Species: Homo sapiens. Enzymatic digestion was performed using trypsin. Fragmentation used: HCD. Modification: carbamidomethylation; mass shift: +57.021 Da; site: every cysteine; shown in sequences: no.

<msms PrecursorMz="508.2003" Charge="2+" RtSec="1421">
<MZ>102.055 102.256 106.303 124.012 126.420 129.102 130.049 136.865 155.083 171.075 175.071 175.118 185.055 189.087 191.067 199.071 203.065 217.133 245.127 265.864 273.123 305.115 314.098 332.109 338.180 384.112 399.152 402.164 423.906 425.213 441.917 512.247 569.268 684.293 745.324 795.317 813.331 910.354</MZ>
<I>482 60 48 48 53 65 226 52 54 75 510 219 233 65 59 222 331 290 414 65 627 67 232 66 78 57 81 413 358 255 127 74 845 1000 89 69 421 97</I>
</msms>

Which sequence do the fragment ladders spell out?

The precursor's neutral mass is 1014.386 Da, given m/z 508.2003 and charge 2+.

From a start of water plus a proton (19.018), the y ions read from the C-terminal end:
y1 175.118: +156.100 = R
y2 338.180: +163.062 = Y
y3 425.213: +87.033 = S
y4 512.247: +87.034 = S
y5 569.268: +57.021 = G
y6 684.293: +115.025 = D
y7 813.331: +129.038 = a gap consistent with E
From the last y ion up to MH+: 202.06 = a gap that could be A + M, or D + S

Reading from the N-terminal end, the b series starts at a proton (1.007):
b2 203.065: +202.058 = a gap that could be A + M, or D + S
b3 332.109: +129.044 = a gap consistent with E

Putting the steps together: [202.058 Da][129.044 Da]DGSSYR. This is not a full sequence.

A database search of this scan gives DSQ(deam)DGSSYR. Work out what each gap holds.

Gap 202.058 -> DS (202.059)
Gap 129.044 -> Q(deam) (129.043)
The whole peptide comes to 1014.389 Da, against 1014.386 measured.

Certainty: very high
Peaks accounted for: 684.293 is y6, 569.268 is y5, 175.071 is a2, 813.331 is y7, 203.065 is b2, 425.213 is y3, 185.055 is b2-H2O, 314.098 is b3-H2O, 175.118 is y1, 338.180 is y2, 512.247 is y4, 795.317 is y7-H2O, 332.109 is b3